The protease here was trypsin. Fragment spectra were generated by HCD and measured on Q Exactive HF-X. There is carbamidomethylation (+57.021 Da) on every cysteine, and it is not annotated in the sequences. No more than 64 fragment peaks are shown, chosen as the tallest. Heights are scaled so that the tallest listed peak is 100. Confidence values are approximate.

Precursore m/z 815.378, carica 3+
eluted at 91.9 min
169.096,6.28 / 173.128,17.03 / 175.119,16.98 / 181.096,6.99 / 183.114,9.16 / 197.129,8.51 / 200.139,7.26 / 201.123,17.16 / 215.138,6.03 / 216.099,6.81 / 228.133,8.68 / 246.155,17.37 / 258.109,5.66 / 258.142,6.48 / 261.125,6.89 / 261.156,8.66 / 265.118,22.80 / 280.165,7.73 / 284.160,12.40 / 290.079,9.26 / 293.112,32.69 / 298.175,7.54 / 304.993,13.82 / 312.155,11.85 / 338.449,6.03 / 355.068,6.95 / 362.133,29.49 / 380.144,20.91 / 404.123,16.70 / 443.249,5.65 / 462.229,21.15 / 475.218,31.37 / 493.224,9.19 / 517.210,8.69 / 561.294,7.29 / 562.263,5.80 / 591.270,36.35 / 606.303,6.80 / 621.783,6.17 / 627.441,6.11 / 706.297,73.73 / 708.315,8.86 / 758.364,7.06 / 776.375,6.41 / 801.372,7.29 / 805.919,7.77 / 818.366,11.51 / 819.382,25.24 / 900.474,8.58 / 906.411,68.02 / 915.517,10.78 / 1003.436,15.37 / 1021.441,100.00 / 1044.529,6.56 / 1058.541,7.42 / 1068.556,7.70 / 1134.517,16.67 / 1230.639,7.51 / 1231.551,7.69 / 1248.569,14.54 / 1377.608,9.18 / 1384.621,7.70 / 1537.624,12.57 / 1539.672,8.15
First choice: YESIISTLCENLDSLDESEAR - 99%
Elemental formula: C101H162N26O42S
Matched intensity: 73%
Cleavages seen: 15 of 20
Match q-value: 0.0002
Measured neutral mass: 2443.112 Da
Residues the ladder does not order: Y1-E2, I5-L8, S18-E19
Interpreted peaks:
169.096,6.28 = ? / 173.128,17.03 = internal SI-CO / 175.119,16.98 = y1 / 181.096,6.99 = ? / 183.114,9.16 = internal SI-H2O / 197.129,8.51 = internal TL-H2O / 200.139,7.26 = internal NL-CO / 201.123,17.16 = internal SI / 215.138,6.03 = internal TL / 216.099,6.81 = ? / 228.133,8.68 = internal NL / 246.155,17.37 = y2 / 258.109,5.66 = ? / 258.142,6.48 = ? / 261.125,6.89 = ? / 261.156,8.66 = ? / 265.118,22.80 = a2 / 280.165,7.73 = ? / 284.160,12.40 = ? / 290.079,9.26 = internal CE / 293.112,32.69 = b2 / 298.175,7.54 = ? / 304.993,13.82 = ? / 312.155,11.85 = ? / 338.449,6.03 = ? / 355.068,6.95 = ? / 362.133,29.49 = b3-H2O / 380.144,20.91 = b3 / 404.123,16.70 = internal CEN / 443.249,5.65 = internal ESII / 462.229,21.15 = y4 / 475.218,31.37 = b4-H2O / 493.224,9.19 = b4 / 517.210,8.69 = ? / 561.294,7.29 = ? / 562.263,5.80 = ? / 591.270,36.35 = y5 / 606.303,6.80 = ? / 621.783,6.17 = ? / 627.441,6.11 = ? / 706.297,73.73 = y6 / 708.315,8.86 = ? / 758.364,7.06 = ? / 776.375,6.41 = b7-H2O / 801.372,7.29 = y7-H2O / 805.919,7.77 = ? / 818.366,11.51 = ? / 819.382,25.24 = y7 / 900.474,8.58 = ? / 906.411,68.02 = y8 / 915.517,10.78 = ? / 1003.436,15.37 = y9-H2O / 1021.441,100.00 = y9 / 1044.529,6.56 = ? / 1058.541,7.42 = ? / 1068.556,7.70 = ? / 1134.517,16.67 = y10 / 1230.639,7.51 = ? / 1231.551,7.69 = y11-NH3 / 1248.569,14.54 = y11 / 1377.608,9.18 = y12 / 1384.621,7.70 = ? / 1537.624,12.57 = y13 / 1539.672,8.15 = ?